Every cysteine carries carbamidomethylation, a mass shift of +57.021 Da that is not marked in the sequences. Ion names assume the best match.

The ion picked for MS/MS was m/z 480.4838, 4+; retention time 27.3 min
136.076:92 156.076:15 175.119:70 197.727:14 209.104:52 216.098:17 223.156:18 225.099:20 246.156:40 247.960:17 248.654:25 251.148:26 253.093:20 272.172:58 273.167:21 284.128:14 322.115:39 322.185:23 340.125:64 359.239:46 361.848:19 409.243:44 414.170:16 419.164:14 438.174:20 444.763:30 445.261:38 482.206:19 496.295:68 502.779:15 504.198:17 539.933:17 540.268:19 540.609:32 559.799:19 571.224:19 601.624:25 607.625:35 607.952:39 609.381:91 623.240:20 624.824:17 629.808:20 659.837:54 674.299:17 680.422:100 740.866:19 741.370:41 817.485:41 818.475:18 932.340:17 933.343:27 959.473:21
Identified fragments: 175.119 (y1 +R); 246.156 (y2 +A); 359.239 (y3 +L); 496.295 (y4 +H); 248.654 (y4++); 609.381 (y5 +L); 680.422 (y6 +A); 817.485 (y7 +H); 409.243 (y7++); 273.167 (y7+++); 444.763 (y8++ +A); 740.866 (y13++); 539.933 (y14+++ +H); 284.128 (b3-H2O); 209.104 (internal-AH); 223.156 (internal-LH-CO); 225.099 (internal-DH-CO); 251.148 (internal-LH); 253.093 (internal-DH); 322.115 (internal-SDH-H2O); 322.185 (internal-HAL); 340.125 (internal-SDH); 438.174 (internal-NDAH); 136.076 (Y immonium); 540.268 (y14+++ M+1)
Possible identities: {"VSDHYAENDAHALHLAR": "99%"}
Modified residues: none
Formula: C82H123N27O27
Error: -1.1 ppm
Matched intensity: 60%
Bond coverage: 10 of 16
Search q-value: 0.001
Organism: Legionella pneumophila
Termini: one end was not made by the enzyme

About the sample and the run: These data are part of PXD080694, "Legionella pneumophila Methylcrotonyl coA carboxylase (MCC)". Species listed for the study: Legionella pneumophila subsp. pneumophila and Legionella pneumophila subsp. pneumophila str. Philadelphia 1. Conditions of this sample: strain: Philadelphia 1 (ATCC 33152); extract: StrepXT affinity purification, SDS-PAGE gel band. The protease used was trypsin. Instrument: Orbitrap Exploris 240.